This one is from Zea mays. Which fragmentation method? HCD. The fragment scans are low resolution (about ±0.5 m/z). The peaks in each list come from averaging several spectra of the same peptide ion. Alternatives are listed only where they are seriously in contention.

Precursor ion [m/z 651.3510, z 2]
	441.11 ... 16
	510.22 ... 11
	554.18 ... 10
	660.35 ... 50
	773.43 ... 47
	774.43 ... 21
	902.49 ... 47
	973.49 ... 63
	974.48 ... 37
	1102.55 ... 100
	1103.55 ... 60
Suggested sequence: AQEAELLTAEVK [90%]
Molecular formula: C56H96N14O21; Monoisotopic mass: 1300.6874 Da; Bonds covered: 5 of 11; Order taken from the database: A1-Q2, L7-K12
Matched peaks:
m/z 660.35: y6
m/z 773.43: y7
m/z 774.43: y7 isotope
m/z 902.49: y8
m/z 973.49: y9
m/z 974.48: y9 isotope
m/z 1102.55: y10
m/z 1103.55: y10 isotope